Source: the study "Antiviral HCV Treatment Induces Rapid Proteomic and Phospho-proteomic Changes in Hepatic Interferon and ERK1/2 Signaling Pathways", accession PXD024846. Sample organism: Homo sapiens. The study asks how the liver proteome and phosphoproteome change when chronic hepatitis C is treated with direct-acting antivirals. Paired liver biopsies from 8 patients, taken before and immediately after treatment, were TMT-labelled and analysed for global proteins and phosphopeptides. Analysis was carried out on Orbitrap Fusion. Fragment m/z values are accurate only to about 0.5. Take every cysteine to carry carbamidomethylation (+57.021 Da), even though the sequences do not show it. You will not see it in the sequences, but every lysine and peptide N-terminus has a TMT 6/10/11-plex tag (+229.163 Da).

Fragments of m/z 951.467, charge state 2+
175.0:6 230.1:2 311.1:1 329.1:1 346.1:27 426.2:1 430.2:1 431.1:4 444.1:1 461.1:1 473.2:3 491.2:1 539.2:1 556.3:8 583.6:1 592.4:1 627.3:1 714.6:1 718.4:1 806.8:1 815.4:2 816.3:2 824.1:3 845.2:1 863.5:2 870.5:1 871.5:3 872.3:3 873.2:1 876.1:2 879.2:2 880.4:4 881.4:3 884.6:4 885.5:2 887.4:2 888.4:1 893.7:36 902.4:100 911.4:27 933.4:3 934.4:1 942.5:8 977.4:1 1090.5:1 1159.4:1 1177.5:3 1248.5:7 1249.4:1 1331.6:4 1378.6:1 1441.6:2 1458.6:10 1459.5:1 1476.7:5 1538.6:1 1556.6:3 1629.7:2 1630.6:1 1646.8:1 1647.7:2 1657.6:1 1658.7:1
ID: SRT[Phospho]ASLTSAASVDGNR, 70% or S[Phospho]RTASLTSAASVDGNR, 15% or SRTAS[Phospho]LTSAASVDGNR, 10%
These differ only in where the modification sits.
From protein: Protein NDRG2 (NDRG2, Q9UN36); Residues: 328-343
Peak identities under the best match: y1 +R 175.0; y3 +GN 346.1; y4 +D 461.1; y12 1177.5; y13 +A 1248.5; b2 +SR 473.2; b12 1441.6; b13 +D 1556.6; y14-H3PO4 1331.6; b3-H3PO4 556.3; b4-H3PO4 627.3; b13-H3PO4 1458.6; b15-H3PO4 1629.7; b15-H3PO4 2+ 815.4; p-H3PO4 2+ 902.4; p-H2O 2+ 942.5; y13 13C 1249.4; b13-H3PO4 13C 1459.5; b15-H3PO4 13C 1630.6